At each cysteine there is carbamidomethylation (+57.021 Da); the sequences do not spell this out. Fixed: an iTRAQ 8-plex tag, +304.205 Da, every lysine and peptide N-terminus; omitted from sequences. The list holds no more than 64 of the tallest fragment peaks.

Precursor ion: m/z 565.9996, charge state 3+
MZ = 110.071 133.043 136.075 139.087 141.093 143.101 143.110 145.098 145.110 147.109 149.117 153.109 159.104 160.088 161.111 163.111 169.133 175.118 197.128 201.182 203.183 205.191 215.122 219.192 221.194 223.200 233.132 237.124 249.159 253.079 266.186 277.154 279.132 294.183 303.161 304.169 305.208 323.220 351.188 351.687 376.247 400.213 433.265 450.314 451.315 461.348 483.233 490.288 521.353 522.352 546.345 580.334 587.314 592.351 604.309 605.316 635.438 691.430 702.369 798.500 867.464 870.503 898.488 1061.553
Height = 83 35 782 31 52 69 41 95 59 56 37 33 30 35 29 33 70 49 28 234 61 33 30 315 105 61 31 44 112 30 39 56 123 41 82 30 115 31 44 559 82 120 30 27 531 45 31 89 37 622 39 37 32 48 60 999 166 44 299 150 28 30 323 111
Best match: ANDPPVYLAK
Probability: 99%
Other candidates: none
PTMs: only the fixed ones
Chemical formula: C64[13C]14H126N18[15N]2O21
Theoretical neutral mass: 1694.9817 Da
Matched intensity: 59%
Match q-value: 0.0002
Protein: Protein disulfide-isomerase (C7M84_004883, A0A423TJ95)
Protein's organism: Penaeus vannamei
Measured neutral mass: 1694.977 Da
Ion assignments: 136.075 [immonium Y]; 169.133 [internal PV-CO]; 197.128 [internal PV]; 249.159 [internal YL-CO]; 277.154 [internal YL]; 305.208 [tag ion]; 376.247 [b1]; 451.315 [y1]; 490.288 [b2]; 522.352 [y2]; 546.345 [y7^2+]; 587.314 [b3-H2O]; 605.316 [b3]; 635.438 [y3]; 702.369 [b4]; 798.500 [y4]; 898.488 [b6]; 1061.553 [b7]

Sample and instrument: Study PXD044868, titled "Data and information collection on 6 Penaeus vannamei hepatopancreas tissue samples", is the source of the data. Sample source (organism): Penaeus vannamei. The sample was digested using trypsin. Data were collected on Q Exactive HF.